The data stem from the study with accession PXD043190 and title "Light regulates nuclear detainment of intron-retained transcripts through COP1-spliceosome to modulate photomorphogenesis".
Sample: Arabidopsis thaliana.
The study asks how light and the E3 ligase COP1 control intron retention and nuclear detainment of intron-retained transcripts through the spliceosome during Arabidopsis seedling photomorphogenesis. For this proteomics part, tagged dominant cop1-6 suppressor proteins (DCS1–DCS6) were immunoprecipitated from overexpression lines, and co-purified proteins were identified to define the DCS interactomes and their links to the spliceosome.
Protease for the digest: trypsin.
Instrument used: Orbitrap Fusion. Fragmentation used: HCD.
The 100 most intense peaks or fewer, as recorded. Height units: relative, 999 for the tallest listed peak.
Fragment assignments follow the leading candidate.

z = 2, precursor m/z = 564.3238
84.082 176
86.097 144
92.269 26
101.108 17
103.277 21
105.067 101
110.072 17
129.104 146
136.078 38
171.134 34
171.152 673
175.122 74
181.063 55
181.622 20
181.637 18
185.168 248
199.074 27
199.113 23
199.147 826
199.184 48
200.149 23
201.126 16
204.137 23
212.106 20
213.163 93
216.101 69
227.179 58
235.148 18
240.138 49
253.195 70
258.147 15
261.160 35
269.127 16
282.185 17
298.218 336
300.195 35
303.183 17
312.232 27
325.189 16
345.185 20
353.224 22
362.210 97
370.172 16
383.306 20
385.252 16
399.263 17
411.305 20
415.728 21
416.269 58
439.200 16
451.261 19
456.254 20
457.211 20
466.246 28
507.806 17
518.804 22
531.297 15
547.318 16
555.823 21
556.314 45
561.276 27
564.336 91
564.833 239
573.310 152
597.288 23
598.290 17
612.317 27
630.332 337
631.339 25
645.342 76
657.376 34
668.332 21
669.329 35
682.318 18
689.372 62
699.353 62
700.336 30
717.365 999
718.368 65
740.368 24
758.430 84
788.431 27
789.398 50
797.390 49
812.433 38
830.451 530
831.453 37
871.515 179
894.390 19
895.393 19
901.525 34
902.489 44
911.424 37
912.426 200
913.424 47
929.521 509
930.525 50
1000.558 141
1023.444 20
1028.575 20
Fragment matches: y2 204.137, y3 261.160, y4 362.210, y6 573.310, y7 630.332, y8 717.365, y9 830.451, y9++ 415.728, y10 929.521, b2 199.147, b3 298.218, b4 411.305, y1-H2O 129.104, y4-NH3 345.185, y7-H2O 612.317, y8-H2O 699.353, y8-NH3 700.336, y9-H2O 812.433, y10-H2O++ 456.254, a2 171.152, a4 383.306, prec-NH3++ 555.823, prec++ 564.336, internal-VI-CO 185.168, internal-IS 201.126, internal-PN 212.106, internal-VI 213.163, internal-NT 216.101, internal-GPN 269.127, internal-VIS-H2O 282.185, internal-VIS 300.195, internal-VVI 312.232, immonium K-NH3 84.082, immonium L/I 86.097, immonium K 101.108, b2 isotope 200.149, y7 isotope 631.339, y8 isotope 718.368, y9 isotope 831.453, y10 isotope 930.525
Likeliest peptide: VVVISGPNTGGK [firm]
Modifications: none; Formula: C49H86N14O16; Calculated mass: 1126.6346 Da; Precursor error: -1.4 ppm; Intensity explained: 70%; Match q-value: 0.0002; Residues the ladder does not order: P7-N8, G11-K12